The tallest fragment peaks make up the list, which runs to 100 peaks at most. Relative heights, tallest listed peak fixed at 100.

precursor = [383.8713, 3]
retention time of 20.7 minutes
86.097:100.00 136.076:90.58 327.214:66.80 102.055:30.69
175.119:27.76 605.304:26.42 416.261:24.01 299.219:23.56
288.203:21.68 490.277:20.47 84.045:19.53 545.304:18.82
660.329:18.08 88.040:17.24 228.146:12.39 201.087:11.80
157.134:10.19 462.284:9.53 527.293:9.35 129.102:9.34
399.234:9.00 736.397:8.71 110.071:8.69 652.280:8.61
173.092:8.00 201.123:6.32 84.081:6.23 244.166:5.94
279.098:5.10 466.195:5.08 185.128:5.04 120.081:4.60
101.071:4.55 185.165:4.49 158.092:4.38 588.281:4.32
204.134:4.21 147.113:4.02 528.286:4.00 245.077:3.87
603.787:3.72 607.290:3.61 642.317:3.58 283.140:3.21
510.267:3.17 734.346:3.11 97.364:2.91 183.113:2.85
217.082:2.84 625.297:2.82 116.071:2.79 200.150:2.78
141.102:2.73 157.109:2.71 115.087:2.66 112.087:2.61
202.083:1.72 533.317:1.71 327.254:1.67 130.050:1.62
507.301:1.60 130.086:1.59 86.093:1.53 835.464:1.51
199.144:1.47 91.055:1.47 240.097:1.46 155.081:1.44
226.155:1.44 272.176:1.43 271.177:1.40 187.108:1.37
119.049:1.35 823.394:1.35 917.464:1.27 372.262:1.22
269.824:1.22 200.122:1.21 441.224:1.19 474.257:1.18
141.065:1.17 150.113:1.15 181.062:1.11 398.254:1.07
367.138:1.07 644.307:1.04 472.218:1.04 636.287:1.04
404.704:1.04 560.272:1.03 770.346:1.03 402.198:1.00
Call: RAVYDEQLR
How sure: 99%
Monoisotopic mass: 1148.5938 Da
Mass error: -1.5 ppm
Bond coverage: 7 of 8
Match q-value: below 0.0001
Source protein: DegT/DnrJ/EryC1/StrS aminotransferase (Pden_3557, A1B7Y3)
Observed mass: 1148.592 Da
Ion assignments: immonium E-H2O 84.045 | immonium L/I 86.097 | immonium D 88.040 | immonium Q 101.071 | immonium E 102.055 | immonium R-NH3 112.087 | immonium Y 136.076 | y1-H2O 157.109 | y1-NH3 158.092 | y1 175.119 | y3-NH3^2+ 200.122 | a2 200.150 | int(DE-CO) 217.082 | b2 228.146 | int(DE) 245.077 | y2-NH3 271.177 | int(YD) 279.098 | y2 288.203 | a3 299.219 | b3 327.214 | y3-H2O 398.254 | y3-NH3 399.234 | y3 416.261 | a4 462.284 | b4 490.277 | y4-H2O 527.293 | y4 545.304 | b5-NH3 588.281 | b5 605.304 | y5-H2O 642.317 | y5 660.329 | b6 734.346 | y6 823.394

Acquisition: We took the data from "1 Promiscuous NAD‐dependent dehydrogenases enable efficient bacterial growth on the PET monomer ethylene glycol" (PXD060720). The origin of the sample is Paracoccus denitrificans SD1. Conditions of this sample: material: cells. Proteins were proteolysed with trypsin. Tandem mass spectra were obtained on Orbitrap Exploris 480 by means of HCD fragmentation.